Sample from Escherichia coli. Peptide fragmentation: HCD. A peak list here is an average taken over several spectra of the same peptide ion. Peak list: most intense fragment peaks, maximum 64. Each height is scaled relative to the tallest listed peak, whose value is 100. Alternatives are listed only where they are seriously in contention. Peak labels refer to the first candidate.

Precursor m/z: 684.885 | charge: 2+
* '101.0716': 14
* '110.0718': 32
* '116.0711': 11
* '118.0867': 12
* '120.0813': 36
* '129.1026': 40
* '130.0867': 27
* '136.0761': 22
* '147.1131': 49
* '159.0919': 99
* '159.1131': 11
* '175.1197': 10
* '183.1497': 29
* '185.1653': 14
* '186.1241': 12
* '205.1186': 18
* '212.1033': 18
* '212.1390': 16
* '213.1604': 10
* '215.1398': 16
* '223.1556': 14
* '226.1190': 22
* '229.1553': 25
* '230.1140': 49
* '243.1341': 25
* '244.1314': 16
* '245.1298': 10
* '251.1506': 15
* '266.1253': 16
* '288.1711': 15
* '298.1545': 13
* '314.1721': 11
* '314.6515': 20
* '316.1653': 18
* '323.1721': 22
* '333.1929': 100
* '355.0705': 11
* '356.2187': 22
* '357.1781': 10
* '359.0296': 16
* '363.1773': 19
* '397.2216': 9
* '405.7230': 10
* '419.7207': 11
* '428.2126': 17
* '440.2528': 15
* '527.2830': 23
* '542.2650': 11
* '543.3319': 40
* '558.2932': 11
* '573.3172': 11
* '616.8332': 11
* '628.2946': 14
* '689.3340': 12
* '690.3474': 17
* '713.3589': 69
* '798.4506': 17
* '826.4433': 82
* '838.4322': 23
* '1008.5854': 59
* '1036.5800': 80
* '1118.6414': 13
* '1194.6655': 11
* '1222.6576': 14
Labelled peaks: y1 147.11, y2 333.19, y4 543.33, b6 713.36, b7 826.44, b9 1036.58, b10 1222.66, y1-H2O 129.10, y1-NH3 130.09, y2-NH3 316.17, a7 798.45, a9 1008.59, a10 1194.67, int. IAE 314.17, int. PIW 397.22, int. NIAE 428.21, W immonium 159.09
Peptide candidates:
#1 RNIAEEIPIWK [90%]
PTMs: none; Elemental formula: C63H101N17O17; Monoisotopic mass: 1367.7561 Da; Matched intensity: 48%; Bonds covered: 4 of 10; From protein: Probable pyruvate-flavodoxin oxidoreductase (ydbK, P52647); Location: 675-685; Species: Escherichia coli; Order not fixed by the main ion series: R1-E6, P8-I9